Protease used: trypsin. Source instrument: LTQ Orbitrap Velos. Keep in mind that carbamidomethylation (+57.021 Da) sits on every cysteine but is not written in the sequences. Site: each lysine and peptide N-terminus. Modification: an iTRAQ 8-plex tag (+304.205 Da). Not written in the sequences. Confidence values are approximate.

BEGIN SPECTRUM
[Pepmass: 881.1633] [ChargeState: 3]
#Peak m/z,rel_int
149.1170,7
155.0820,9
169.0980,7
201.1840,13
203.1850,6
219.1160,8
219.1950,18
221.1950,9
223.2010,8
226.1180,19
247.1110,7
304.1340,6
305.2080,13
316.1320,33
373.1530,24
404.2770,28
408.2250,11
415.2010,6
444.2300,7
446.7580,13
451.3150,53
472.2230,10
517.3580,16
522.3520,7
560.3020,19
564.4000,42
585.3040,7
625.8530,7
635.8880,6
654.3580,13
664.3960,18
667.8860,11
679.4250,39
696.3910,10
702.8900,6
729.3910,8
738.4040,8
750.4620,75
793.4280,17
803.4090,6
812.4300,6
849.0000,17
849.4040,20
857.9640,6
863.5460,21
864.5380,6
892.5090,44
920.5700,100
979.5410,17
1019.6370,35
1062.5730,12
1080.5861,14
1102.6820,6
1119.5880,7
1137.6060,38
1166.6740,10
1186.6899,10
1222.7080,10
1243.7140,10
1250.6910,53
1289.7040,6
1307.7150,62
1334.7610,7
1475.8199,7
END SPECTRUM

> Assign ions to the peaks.
451.3150,y1
564.4000,y2
679.4250,y3
750.4620,y4
863.5460,y5
920.5700,y6
1019.6370,y7
1166.6740,y8
1334.7610,y10
667.8860,y10(2+)
696.3910,y11(2+)
1119.5880,y19(2+)
404.2770,b1
517.3580,b2
664.3960,b3
793.4280,b4
892.5090,b5
979.5410,b6
1080.5861,b7
1137.6060,b8
1250.6910,b9
1307.7150,b10
1475.8199,b12
635.8880,y10-CH4SO(2+)
1062.5730,b7-H2O
1186.6899,b9-CH4SO
1243.7140,b10-CH4SO
1289.7040,b10-H2O
155.0820,int. GP
169.0980,int. PA
219.1160,int. M(+15.99)V-CO
226.1180,int. GPA
247.1110,int. M(+15.99)V
316.1320,int. PAM(+15.99)
373.1530,int. GPAM(+15.99)
415.2010,int. PAM(+15.99)V
472.2230,int. PAM(+15.99)VG
585.3040,int. PAM(+15.99)VGI

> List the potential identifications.
VLM(+15.99)EVSTGLGPAM(+15.99)VGIADIK
Probability: 99%
Not ruled out: none close

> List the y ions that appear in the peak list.
y1, y2, y3, y4, y5, y6, y7, y8, y10, y11 and y19.

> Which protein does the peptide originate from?
pyridoxal 5'-phosphate synthase (glutamine hydrolyzing) (PTTT1_LOCUS23187, A0A8J9S9A2), residues 241 to 260.

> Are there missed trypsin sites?
No missed sites.

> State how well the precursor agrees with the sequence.
The computed m/z is 881.1637; the error is therefore -0.4 ppm.